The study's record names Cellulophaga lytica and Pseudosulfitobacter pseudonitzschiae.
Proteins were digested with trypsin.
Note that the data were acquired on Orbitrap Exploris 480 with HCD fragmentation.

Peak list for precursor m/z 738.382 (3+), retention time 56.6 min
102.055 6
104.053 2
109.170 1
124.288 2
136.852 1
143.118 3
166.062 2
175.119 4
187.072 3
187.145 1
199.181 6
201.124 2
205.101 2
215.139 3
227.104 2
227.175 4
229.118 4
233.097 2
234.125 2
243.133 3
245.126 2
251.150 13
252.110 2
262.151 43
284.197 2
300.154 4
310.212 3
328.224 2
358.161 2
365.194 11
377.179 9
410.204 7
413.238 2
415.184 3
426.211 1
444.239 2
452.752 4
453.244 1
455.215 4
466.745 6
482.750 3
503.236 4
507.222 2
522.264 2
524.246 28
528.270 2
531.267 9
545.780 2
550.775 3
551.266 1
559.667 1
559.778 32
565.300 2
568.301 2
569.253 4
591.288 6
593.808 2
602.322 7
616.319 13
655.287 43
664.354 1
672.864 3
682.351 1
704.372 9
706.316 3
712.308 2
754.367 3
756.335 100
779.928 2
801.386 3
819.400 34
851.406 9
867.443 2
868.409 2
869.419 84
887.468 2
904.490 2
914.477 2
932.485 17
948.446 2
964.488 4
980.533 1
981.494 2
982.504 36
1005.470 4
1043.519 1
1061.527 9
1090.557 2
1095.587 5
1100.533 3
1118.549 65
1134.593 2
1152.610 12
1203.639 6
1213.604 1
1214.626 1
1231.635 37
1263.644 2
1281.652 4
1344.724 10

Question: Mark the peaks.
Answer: {"175.119": "y1 +R", "262.151": "y2 +S", "377.179": "y3 +D", "524.246": "y4 +F", "655.287": "y5 +M", "756.335": "y6 +T", "869.419": "y7 +L", "982.504": "y8 +L", "1095.587": "y9 +L", "1152.610": "y10 +G", "1281.652": "y11 +E", "251.150": "b2 +IH", "365.194": "b3 +N", "591.288": "b5 +PE", "704.372": "b6 +L", "819.400": "b7 +D", "410.204": "b7(2+)", "932.485": "b8 +I", "466.745": "b8(2+)", "1061.527": "b9 +E", "531.267": "b9(2+)", "1118.549": "b10 +G", "559.778": "b10(2+)", "1231.635": "b11 +L", "616.319": "b11(2+)", "1344.724": "b12 +L", "672.864": "b12(2+)", "779.928": "b14(2+) +LT", "245.126": "y2-NH3", "507.222": "y4-NH3", "851.406": "y7-H2O", "426.211": "y7-H2O(2+)", "964.488": "y8-H2O", "482.750": "y8-H2O(2+)", "1134.593": "y10-H2O", "568.301": "y10-NH3(2+)", "1263.644": "y11-H2O", "867.443": "y15-H2O(2+)", "444.239": "b4-H2O", "801.386": "b7-H2O", "914.477": "b8-H2O", "1043.519": "b9-H2O", "522.264": "b9-H2O(2+)", "1100.533": "b10-H2O", "550.775": "b10-H2O(2+)", "551.266": "b10-NH3(2+)", "664.354": "b12-NH3(2+)", "904.490": "a8", "1090.557": "a10", "1203.639": "a11", "187.072": "EG internal", "187.145": "LT-CO internal", "199.181": "LL-CO internal", "201.124": "LD-CO internal", "205.101": "TM-CO internal", "215.139": "LT internal", "227.104": "PE internal", "227.175": "LL internal", "229.118": "LD internal", "233.097": "TM internal", "243.133": "EL internal", "252.110": "HN internal", "284.197": "GLL internal", "300.154": "IEG internal", "310.212": "LLT-H2O internal", "328.224": "LLT internal", "358.161": "ELD internal", "413.238": "IEGL internal", "415.184": "DIEG internal", "455.215": "PELD internal", "102.055": "imm. E", "104.053": "imm. M"}

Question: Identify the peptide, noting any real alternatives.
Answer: {"IHNPELDIEGLLLTMFDSR": "99%"}

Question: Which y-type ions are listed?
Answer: y1, y2, y3, y4, y5, y6, y7, y8, y9, y10 and y11.

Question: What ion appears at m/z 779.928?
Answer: m/z 779.928 corresponds to b14(2+), i.e. the first 14 residues (IHNPELDIEGLLLT), charge 2+.

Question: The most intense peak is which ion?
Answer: The peak at m/z 756.335 is y6: the last 6 residues (TMFDSR), charge 1+.